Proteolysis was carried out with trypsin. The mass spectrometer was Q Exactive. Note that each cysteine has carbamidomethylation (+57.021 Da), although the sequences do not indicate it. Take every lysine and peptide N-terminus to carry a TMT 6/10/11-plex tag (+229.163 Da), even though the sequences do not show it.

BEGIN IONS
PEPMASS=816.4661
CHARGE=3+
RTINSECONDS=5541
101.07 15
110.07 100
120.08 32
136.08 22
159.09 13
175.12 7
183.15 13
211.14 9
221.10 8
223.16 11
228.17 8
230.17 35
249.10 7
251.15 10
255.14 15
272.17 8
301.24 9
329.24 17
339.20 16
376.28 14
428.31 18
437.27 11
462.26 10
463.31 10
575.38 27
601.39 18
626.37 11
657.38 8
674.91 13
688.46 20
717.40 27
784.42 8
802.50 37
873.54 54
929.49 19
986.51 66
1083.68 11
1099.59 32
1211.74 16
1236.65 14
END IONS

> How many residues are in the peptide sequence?
21 residues long.

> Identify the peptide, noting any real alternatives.
VVFLNAPLQHLGPDAFGGLPR [99%]

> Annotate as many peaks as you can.
101.07 (immonium Q), 110.07 (immonium H), 120.08 (immonium F), 175.12 (y1+), 183.15 (int(PL-CO)), 211.14 (int(PL)), 223.16 (int(HL-CO)), 230.17 (tag ion), 251.15 (int(HL)), 255.14 (y2-NH3+), 272.17 (y2+), 301.24 (a1+), 329.24 (b1+), 339.20 (int(PLQ)), 428.31 (b2+), 575.38 (b3+), 674.91 (b10++), 688.46 (b4+), 717.40 (y7+), 802.50 (b5+), 873.54 (b6+), 929.49 (y9+), 986.51 (y10+), 1083.68 (b8+), 1099.59 (y11+), 1211.74 (b9+), 1236.65 (y12+)

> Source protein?
Carboxypeptidase N subunit 2 (CPN2, A0A8I3S7V8), residues 78 to 98; the same sequence is also encoded elsewhere (other genes: 2).